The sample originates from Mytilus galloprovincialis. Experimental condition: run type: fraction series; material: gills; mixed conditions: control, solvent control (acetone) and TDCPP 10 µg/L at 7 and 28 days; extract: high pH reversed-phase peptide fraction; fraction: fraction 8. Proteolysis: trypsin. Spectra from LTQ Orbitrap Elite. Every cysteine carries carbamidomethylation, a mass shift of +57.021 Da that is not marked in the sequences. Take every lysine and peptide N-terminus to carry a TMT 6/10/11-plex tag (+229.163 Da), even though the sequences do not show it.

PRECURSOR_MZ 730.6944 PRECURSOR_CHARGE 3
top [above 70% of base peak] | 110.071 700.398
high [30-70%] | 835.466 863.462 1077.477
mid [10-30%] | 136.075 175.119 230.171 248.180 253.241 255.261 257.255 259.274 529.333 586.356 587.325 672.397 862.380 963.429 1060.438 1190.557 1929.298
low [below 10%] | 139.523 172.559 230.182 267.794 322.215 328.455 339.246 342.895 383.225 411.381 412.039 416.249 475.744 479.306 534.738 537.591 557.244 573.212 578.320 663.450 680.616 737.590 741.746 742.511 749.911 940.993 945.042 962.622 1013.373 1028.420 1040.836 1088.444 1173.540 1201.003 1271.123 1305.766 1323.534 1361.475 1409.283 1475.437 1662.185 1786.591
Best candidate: WLGNYHINTCDQNVAR (confidence 99%)
Molecular formula: C92[13C]4H145N28[15N]O28S; Calculated monoisotopic mass: 2189.0639 Da; Precursor error: -1.2 ppm; Neutral mass: 2189.061 Da
Explained peaks:
mz,ion
110.071,H immonium
700.398,b4
863.462,b5
1077.477,y9
835.466,a5
136.075,Y immonium
1190.557,y10
230.171,whole tag
587.325,y5
586.356,b3
963.429,y8
175.119,y1
1060.438,y9-NH3
529.333,b2
862.380,y7
1173.540,y10-NH3
416.249,b1